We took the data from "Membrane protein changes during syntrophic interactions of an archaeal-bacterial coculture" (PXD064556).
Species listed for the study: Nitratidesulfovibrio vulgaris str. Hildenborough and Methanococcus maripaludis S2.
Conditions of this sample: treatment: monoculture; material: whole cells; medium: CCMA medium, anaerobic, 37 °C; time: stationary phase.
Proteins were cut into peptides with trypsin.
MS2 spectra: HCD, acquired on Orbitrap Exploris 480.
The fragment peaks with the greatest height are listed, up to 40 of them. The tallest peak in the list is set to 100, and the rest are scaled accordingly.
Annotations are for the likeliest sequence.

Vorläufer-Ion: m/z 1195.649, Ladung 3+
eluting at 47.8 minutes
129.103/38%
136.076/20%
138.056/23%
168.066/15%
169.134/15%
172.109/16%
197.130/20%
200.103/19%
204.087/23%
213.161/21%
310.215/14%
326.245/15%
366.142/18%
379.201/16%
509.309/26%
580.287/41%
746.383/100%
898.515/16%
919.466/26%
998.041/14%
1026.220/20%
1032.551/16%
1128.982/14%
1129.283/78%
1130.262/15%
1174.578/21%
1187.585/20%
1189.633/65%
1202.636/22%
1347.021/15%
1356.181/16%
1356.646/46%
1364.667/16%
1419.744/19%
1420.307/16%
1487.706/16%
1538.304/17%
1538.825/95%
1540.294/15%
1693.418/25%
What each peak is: 746.383: y8, 1538.825: y31^2, 1693.418: y34^2, 1129.283: y34^3, 200.103: b2, 509.309: b5, 129.103: y1-18, 379.201: b4-17, 172.109: a2, 1189.633: precursor-18^3, 310.215: internal PVI
Candidate sequences:
- QAPVIPLITGQ(+0.98)RVEDTFFGLAKGGASAIPGPFGSGK (tentative, 40%)
- QAPVIPLITGQRVEDTFFGLAKGGASAIPGPFGSGK isolated at M+1 (speculative, 10%)
The extra dalton could be deamidation or an isotope peak.